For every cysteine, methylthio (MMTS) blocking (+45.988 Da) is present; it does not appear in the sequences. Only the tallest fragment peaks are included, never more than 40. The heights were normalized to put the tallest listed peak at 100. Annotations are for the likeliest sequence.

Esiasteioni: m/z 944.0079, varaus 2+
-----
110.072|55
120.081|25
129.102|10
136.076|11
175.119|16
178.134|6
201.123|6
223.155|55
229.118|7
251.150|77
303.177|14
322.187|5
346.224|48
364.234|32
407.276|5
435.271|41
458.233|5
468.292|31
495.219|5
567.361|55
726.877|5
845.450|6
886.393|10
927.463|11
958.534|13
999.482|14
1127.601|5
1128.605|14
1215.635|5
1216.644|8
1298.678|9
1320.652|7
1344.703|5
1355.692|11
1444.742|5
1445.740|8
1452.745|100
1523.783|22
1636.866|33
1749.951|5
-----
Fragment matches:
y1 +R 175.119
y4 +PPV 468.292
y5 +V 567.361
y7 +YD 845.450
y8 +I 958.534
y11 +PQD 1298.678
y12 +G 1355.692
y13 +P 1452.745
y13++ 726.877
y14 +A 1523.783
y15 +L 1636.866
y16 +L 1749.951
b2 +HL 251.150
b3 +L 364.234
b4 +A 435.271
b12 1320.652
b3-H2O 346.224
a2 223.155
a4 407.276
internal DI-CO 201.123
internal DI 229.118
internal PGPQD 495.219
immonium H 110.072
immonium Y 136.076
Proposed peptides:
  HLLAPGPQDIYDVPPVR 99%
Formula: C87H135N23O24
Monoisotopic mass: 1886.0050 Da
Matched intensity: 81%
Bonds covered: 11 of 16
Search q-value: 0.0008
Protein match: Breast cancer anti-estrogen resistance protein 1 (BCAR1, P56945)
Observed mass: 1886.001 Da
Order not fixed by the main ion series: P7-D9, Y11-D12, P14-V16

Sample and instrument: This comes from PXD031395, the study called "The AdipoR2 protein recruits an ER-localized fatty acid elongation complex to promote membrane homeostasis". The study's record names Caenorhabditis elegans and Homo sapiens. Conditions of this sample: strain: HEK293; material: cells; extract: anti-HA immunoprecipitate; method: Q Exactive HF, HCD. Peptides were produced with trypsin as the protease. Fragmentation by HCD.